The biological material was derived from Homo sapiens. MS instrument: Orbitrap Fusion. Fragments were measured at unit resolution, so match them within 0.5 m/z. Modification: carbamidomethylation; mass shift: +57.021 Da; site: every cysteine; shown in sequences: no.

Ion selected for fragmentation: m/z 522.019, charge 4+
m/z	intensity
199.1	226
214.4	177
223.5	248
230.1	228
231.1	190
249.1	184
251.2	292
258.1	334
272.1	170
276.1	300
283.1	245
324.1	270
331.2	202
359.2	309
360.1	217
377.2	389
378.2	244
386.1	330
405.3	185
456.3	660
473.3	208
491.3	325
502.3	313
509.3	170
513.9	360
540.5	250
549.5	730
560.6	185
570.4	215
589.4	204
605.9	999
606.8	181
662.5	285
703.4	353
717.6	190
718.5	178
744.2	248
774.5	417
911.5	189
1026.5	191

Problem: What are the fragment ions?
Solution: 405.3 y3+ +NK[Label:13C(6)15N(2)]K[Label:13C(6)15N(2)]; 502.3 y4+ +P; 589.4 y5+ +S; 703.4 y6+ +N; 774.5 y7+ +A; 911.5 y8+ +H; 456.3 y8++; 1026.5 y9+ +D; 513.9 y9++; 549.5 y10++ +A; 605.9 y11++ +L; 662.5 y12++ +L; 570.4 y15+++ +PCQ; 276.1 b2+ +QF; 377.2 b3+ +T; 540.5 y10-H2O++; 717.6 y13-H2O++; 258.1 b2-H2O+; 359.2 b3-H2O+

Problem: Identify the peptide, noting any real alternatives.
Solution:
#1 QFTPCQLLADHANSPNK[Label:13C(6)15N(2)]K[Label:13C(6)15N(2)]: 0.99